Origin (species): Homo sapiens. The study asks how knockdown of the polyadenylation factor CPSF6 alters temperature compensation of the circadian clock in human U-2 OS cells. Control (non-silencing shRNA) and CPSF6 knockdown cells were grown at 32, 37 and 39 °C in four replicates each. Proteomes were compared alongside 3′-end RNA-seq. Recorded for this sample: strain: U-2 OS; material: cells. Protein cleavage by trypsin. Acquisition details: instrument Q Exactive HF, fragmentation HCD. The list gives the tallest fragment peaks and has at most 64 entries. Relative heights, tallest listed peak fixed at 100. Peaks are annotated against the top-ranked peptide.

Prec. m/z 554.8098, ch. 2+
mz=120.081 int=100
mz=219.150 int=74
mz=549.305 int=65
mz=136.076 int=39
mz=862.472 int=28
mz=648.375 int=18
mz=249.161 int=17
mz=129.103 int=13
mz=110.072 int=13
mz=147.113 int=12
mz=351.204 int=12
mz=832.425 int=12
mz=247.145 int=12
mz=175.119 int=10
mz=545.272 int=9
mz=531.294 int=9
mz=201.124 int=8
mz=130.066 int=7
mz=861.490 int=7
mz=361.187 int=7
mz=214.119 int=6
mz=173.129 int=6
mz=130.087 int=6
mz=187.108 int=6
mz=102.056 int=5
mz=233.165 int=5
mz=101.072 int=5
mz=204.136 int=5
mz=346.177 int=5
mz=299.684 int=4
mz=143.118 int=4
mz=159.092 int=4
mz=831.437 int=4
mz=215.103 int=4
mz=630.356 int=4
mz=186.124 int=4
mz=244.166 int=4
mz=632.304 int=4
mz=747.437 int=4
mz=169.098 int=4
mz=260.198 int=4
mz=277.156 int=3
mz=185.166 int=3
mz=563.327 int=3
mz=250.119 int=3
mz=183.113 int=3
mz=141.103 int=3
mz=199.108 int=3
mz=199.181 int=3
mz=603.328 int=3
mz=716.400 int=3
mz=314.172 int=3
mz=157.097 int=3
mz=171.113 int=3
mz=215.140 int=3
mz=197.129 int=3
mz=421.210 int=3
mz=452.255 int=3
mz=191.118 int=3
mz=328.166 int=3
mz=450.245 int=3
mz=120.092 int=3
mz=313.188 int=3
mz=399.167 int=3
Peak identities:
* 120.081 = Imm-F
* 129.103 = y1-H2O
* 130.087 = y1-NH3
* 147.113 = y1
* 171.113 = internal PT-CO
* 186.124 = y2-H2O
* 187.108 = y2-NH3
* 197.129 = internal VP
* 199.108 = internal PT
* 204.136 = y2
* 215.103 = internal VN[+0.9840]
* 219.150 = a2
* 247.145 = b2
* 314.172 = internal VN[+0.9840]V
* 328.166 = internal PTF-H2O
* 346.177 = internal PTF
* 351.204 = y3
* 452.255 = y4
* 531.294 = y5-H2O
* 549.305 = y5
* 648.375 = y6
* 747.437 = y7
* 862.472 = y8
Candidate: FVN[+0.9840]VVPTFGK, 0.90 or FVNVVPTFGK selected as M+1, 0.05
Deamidation and a 13C precursor both add about 1 Da.
Modifications: deamidation on N3; Calculated mass: 1107.5964 Da; Precursor mass error: +7.8 ppm; Explained intensity: 62%; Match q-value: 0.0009; Species: Homo sapiens